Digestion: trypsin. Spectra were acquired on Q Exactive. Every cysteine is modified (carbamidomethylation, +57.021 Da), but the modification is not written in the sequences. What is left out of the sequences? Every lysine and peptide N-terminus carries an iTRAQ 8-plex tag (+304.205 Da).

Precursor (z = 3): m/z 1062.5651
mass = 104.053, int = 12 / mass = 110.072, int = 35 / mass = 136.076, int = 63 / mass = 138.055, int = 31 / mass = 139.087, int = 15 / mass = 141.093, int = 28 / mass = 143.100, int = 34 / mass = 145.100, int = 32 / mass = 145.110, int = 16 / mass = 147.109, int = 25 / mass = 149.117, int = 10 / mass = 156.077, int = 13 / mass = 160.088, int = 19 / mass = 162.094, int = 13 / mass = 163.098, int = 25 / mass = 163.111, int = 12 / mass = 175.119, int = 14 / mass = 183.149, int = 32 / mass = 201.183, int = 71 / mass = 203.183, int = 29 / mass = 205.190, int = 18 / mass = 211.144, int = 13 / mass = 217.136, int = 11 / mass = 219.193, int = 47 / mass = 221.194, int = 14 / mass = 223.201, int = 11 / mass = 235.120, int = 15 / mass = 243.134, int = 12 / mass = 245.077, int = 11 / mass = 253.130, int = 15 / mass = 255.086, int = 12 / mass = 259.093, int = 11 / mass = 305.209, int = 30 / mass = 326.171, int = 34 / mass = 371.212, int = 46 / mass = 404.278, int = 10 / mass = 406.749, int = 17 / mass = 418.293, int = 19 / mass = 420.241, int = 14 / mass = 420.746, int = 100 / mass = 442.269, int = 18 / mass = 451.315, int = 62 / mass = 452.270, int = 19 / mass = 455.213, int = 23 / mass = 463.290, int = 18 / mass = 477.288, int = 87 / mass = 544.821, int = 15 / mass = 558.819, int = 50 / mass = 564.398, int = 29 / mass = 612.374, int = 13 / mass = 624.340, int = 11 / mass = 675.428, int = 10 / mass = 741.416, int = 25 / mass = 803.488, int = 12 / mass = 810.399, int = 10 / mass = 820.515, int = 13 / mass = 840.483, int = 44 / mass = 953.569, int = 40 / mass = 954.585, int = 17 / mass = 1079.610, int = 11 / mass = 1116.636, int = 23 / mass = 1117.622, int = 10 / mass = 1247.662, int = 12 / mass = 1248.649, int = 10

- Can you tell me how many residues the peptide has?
  The peptide is 21 residues long.

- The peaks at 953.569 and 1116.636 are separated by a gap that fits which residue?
  They sit 163.067 apart, and that matches tyrosine (Y) (residue mass 163.063).

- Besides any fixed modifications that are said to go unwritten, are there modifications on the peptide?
  None to report.

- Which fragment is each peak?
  {"immonium M": 104.053, "immonium H": 110.072, "immonium Y": 136.076, "int(PI-CO)": 183.149, "int(PI)": 211.144, "int(LE)": 243.134, "int(DE)": 245.077, "intact tag": 305.209, "int(PID)": 326.171, "b4++": 371.212, "b5++": 420.746, "b1+": 442.269, "y1+": 451.315, "int(EPID)": 455.213, "b6++": 477.288, "b7++": 558.819, "y2+": 564.398, "b3+": 612.374, "b8++": 624.340, "y3-NH3+": 675.428, "b4+": 741.416, "y4-NH3+": 803.488, "y4+": 820.515, "b5+": 840.483, "b6+": 953.569, "y6+": 1079.610, "b7+": 1116.636, "b8+": 1247.662}

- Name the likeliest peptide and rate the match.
  #1 HGLEVIYMIEPIDEYCVQQLK (prob. 0.99)

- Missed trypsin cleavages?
  Missed sites: 0.

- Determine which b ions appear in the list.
  b1, b3, b4, b5, b6, b7 and b8.

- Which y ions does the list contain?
  y1, y2, y4 and y6.